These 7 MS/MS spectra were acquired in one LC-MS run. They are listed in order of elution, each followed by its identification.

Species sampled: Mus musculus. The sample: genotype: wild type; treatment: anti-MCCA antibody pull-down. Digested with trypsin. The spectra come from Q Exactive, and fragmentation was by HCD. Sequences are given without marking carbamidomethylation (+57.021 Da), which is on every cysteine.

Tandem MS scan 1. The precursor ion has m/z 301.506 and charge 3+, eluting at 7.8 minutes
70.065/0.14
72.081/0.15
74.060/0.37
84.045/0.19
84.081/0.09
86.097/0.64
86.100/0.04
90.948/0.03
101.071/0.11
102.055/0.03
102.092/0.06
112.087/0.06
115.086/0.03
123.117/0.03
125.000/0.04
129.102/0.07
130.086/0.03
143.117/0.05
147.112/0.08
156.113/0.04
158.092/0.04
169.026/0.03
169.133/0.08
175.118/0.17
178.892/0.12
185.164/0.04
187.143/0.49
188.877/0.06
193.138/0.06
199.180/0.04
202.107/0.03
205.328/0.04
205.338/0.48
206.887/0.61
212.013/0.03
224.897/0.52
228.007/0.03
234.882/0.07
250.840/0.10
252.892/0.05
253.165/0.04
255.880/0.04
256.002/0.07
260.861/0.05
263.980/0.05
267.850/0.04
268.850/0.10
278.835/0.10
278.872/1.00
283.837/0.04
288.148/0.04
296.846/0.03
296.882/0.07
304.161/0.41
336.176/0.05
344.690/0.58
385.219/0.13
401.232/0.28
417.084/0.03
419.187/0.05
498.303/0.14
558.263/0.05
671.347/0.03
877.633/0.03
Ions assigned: 175.118 -> y(1), 304.161 -> y(2), 419.187 -> y(3), 288.148 -> y(4) 2+, 344.690 -> y(5) 2+, 401.232 -> y(6) 2+, 158.092 -> y(1)-NH3, 558.263 -> y(4)-NH3, 671.347 -> y(5)-NH3, 336.176 -> y(5)-NH3 2+, 74.060 -> a(1), 187.143 -> a(2), 385.219 -> internal-LRD, 498.303 -> internal-LLRD, 84.045 -> E-H2O immonium, 86.097 -> L/I immonium, 102.055 -> E immonium, 112.087 -> R-NH3 immonium
Assignment: TLLRDER
Confidence in the match: 99%

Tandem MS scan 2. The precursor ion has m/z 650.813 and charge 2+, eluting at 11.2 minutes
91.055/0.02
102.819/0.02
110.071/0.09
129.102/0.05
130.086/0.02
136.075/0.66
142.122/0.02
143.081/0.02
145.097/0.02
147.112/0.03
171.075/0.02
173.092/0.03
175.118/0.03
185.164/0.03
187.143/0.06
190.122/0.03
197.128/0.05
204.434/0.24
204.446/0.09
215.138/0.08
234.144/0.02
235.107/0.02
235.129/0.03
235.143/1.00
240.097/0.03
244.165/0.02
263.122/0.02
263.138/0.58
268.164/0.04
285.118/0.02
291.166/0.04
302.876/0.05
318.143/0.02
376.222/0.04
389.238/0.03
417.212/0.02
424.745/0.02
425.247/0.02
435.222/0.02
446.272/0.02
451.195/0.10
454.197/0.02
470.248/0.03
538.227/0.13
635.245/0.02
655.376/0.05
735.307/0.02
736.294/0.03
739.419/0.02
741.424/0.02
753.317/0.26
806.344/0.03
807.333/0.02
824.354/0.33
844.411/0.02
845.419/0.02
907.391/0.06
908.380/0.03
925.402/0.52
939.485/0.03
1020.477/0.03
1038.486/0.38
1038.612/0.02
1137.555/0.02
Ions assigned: 147.112 -> y(1), 234.144 -> y(2), 291.166 -> y(3), 451.195 -> y(4), 538.227 -> y(5), 753.317 -> y(7), 824.354 -> y(8), 925.402 -> y(9), 1038.486 -> y(10), 1137.555 -> y(11), 263.138 -> b(2), 376.222 -> b(3), 129.102 -> y(1)-H2O, 130.086 -> y(1)-NH3, 635.245 -> y(6)-NH3, 735.307 -> y(7)-H2O, 736.294 -> y(7)-NH3, 806.344 -> y(8)-H2O, 807.333 -> y(8)-NH3, 907.391 -> y(9)-H2O, 908.380 -> y(9)-NH3, 454.197 -> y(9)-H2O 2+, 1020.477 -> y(10)-H2O, 235.143 -> a(2), 145.097 -> internal-TA-CO, 173.092 -> internal-TA, 187.143 -> internal-IT-CO, 197.128 -> internal-IT-H2O, 215.138 -> internal-IT, 136.075 -> Y immonium
Assignment: YVITATNSCGSK
Confidence in the match: 99%

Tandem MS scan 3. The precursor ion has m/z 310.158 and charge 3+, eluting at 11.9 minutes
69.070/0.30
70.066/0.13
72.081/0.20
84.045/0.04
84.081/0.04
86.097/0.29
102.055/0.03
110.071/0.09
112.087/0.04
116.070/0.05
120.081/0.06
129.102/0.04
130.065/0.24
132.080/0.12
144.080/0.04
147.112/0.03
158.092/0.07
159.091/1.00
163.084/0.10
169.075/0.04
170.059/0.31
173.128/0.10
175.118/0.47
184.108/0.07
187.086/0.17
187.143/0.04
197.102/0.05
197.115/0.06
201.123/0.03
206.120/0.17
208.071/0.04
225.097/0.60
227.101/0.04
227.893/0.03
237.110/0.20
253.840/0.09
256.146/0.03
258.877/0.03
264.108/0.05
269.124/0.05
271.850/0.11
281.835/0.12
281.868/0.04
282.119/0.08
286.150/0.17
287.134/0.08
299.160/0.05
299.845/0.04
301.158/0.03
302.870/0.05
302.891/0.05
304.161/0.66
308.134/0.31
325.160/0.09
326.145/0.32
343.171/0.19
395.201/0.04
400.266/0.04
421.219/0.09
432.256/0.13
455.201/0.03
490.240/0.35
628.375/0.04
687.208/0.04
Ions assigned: 175.118 -> y(1), 304.161 -> y(2), 490.240 -> y(3), 421.219 -> y(6) 2+, 225.097 -> b(2), 326.145 -> b(3), 158.092 -> y(1)-NH3, 286.150 -> y(2)-H2O, 287.134 -> y(2)-NH3, 237.110 -> y(3)-NH3 2+, 308.134 -> b(3)-H2O, 197.102 -> a(2), 84.045 -> E-H2O immonium, 86.097 -> L/I immonium, 102.055 -> E immonium, 110.071 -> H immonium, 112.087 -> R-NH3 immonium, 159.091 -> W immonium
Assignment: SHTIWER
Confidence in the match: 99%

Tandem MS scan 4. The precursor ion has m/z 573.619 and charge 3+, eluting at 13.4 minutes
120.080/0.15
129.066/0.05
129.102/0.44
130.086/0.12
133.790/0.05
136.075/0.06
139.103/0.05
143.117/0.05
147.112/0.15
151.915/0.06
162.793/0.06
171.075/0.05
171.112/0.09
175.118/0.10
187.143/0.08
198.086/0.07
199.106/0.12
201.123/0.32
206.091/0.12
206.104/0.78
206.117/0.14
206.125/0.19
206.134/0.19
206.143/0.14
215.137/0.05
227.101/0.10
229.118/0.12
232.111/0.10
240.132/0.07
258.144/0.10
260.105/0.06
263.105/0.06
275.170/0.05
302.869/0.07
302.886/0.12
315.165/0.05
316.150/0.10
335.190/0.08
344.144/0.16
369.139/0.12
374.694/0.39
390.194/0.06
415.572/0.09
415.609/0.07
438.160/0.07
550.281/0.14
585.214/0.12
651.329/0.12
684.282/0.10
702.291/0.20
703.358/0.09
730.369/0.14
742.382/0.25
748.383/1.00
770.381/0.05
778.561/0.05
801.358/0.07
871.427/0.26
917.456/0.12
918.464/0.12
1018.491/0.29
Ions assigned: 147.112 -> y(1), 335.190 -> y(3), 550.281 -> y(5), 651.329 -> y(6), 748.383 -> y(7), 374.694 -> y(7) 2+, 702.291 -> b(6), 801.358 -> b(7), 129.102 -> y(1)-H2O, 130.086 -> y(1)-NH3, 730.369 -> y(7)-H2O, 369.139 -> b(3)-H2O, 585.214 -> b(5)-H2O, 684.282 -> b(6)-H2O, 316.150 -> internal-SEV
Assignment: EEQSEVVAVPTSQTSK
Confidence in the match: 90%

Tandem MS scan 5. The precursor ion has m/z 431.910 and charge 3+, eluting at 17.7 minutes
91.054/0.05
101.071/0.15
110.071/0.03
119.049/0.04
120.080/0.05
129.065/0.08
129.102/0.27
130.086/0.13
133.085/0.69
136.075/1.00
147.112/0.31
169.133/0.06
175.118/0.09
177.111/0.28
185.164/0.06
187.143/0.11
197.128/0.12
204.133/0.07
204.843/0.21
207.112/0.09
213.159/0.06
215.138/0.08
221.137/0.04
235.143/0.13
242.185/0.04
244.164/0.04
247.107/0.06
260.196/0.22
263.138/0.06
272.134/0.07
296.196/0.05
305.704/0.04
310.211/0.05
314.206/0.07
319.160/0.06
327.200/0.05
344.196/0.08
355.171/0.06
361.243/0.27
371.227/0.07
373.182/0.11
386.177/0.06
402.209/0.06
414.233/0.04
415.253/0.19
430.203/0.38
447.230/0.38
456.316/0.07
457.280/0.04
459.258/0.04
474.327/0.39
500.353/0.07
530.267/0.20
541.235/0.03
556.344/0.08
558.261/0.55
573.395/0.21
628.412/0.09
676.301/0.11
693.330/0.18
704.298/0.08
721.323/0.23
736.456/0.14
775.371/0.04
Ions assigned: 147.112 -> y(1), 260.196 -> y(2), 361.243 -> y(3), 474.327 -> y(4), 573.395 -> y(5), 736.456 -> y(6), 272.134 -> b(2), 373.182 -> b(3), 430.203 -> b(4), 558.261 -> b(5), 721.323 -> b(6), 129.102 -> y(1)-H2O, 130.086 -> y(1)-NH3, 242.185 -> y(2)-H2O, 456.316 -> y(4)-H2O, 355.171 -> b(3)-H2O, 541.235 -> b(5)-NH3, 704.298 -> b(6)-NH3, 402.209 -> a(4), 530.267 -> a(5), 693.330 -> a(6), 185.164 -> internal-VL-CO, 187.143 -> internal-LT-CO, 197.128 -> internal-LT-H2O, 213.159 -> internal-VL, 215.138 -> internal-LT, 235.143 -> internal-YV-CO, 263.138 -> internal-YV, 296.196 -> internal-VLT-H2O, 314.206 -> internal-VLT, 101.071 -> Q immonium, 136.075 -> Y immonium
Assignment: RDTGQYVLTLK
Confidence in the match: 99%

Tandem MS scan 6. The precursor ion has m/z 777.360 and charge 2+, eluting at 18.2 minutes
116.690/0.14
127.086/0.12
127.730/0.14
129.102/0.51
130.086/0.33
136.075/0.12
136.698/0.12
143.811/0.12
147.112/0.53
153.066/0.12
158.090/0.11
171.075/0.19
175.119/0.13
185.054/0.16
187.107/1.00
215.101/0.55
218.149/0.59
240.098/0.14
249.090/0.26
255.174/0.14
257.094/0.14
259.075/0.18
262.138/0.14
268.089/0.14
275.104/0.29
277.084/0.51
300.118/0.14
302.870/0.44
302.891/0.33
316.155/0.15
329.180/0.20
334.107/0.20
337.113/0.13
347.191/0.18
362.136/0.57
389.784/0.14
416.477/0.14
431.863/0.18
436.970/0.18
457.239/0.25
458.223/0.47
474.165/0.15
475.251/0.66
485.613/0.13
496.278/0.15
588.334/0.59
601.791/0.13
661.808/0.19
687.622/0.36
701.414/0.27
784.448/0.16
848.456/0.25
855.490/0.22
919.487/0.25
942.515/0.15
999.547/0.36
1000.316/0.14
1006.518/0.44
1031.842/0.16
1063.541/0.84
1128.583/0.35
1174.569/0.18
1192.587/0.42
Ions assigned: 147.112 -> y(1), 218.149 -> y(2), 347.191 -> y(3), 475.251 -> y(4), 588.334 -> y(5), 701.414 -> y(6), 848.456 -> y(7), 919.487 -> y(8), 1006.518 -> y(9), 1063.541 -> y(10), 1192.587 -> y(11), 215.101 -> b(2), 362.136 -> b(3), 129.102 -> y(1)-H2O, 130.086 -> y(1)-NH3, 329.180 -> y(3)-H2O, 457.239 -> y(4)-H2O, 458.223 -> y(4)-NH3, 784.448 -> y(7)-CH4SO, 855.490 -> y(8)-CH4SO, 942.515 -> y(9)-CH4SO, 999.547 -> y(10)-CH4SO, 1128.583 -> y(11)-CH4SO, 1174.569 -> y(11)-H2O, 187.107 -> a(2), 249.090 -> internal-M(ox)E-CO, 259.075 -> internal-M(ox)E-H2O, 277.084 -> internal-M(ox)E, 334.107 -> internal-M(ox)EG
Assignment: DVM(ox)EGSAM(ox)LIQEAK
Confidence in the match: 99%

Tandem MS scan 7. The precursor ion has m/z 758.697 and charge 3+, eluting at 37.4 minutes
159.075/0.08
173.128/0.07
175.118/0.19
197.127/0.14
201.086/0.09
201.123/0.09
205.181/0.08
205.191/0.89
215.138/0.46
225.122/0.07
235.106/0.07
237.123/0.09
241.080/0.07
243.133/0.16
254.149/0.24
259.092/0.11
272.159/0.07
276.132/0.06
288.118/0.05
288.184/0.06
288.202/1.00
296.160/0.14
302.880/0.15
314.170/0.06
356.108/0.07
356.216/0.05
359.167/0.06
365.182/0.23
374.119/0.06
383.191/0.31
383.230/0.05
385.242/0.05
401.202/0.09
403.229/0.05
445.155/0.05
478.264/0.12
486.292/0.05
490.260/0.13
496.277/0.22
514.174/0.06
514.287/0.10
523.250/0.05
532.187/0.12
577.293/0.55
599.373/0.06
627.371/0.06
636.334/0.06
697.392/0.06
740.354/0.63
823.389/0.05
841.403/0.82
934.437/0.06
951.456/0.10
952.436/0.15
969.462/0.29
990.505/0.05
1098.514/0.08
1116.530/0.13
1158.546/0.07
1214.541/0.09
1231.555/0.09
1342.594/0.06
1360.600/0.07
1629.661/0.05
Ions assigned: 175.118 -> y(1), 288.202 -> y(2), 403.229 -> y(3), 490.260 -> y(4), 577.293 -> y(5), 740.354 -> y(6), 841.403 -> y(7), 969.462 -> y(8), 1116.530 -> y(9), 1231.555 -> y(10), 1360.600 -> y(11), 243.133 -> b(2), 314.170 -> b(3), 401.202 -> b(4), 514.287 -> b(5), 627.371 -> b(6), 1158.546 -> b(11), 237.123 -> y(4)-NH3 2+, 823.389 -> y(7)-H2O, 951.456 -> y(8)-H2O, 952.436 -> y(8)-NH3, 1098.514 -> y(9)-H2O, 1342.594 -> y(11)-H2O, 225.122 -> b(2)-H2O, 296.160 -> b(3)-H2O, 383.191 -> b(4)-H2O, 496.277 -> b(5)-H2O, 215.138 -> a(2), 486.292 -> a(5), 599.373 -> a(6), 159.075 -> internal-AS, 173.128 -> internal-SL-CO, 201.086 -> internal-AE, 201.123 -> internal-SL, 241.080 -> internal-EE-H2O, 254.149 -> internal-IAS-H2O, 259.092 -> internal-EE, 272.159 -> internal-IAS, 276.132 -> internal-FQ, 288.118 -> internal-SAE, 356.108 -> internal-EED-H2O, 374.119 -> internal-EED, 385.242 -> internal-IASL, 445.155 -> internal-AEED
Assignment: EIASLLSAEEDFQTYSSDLR
Confidence in the match: 99%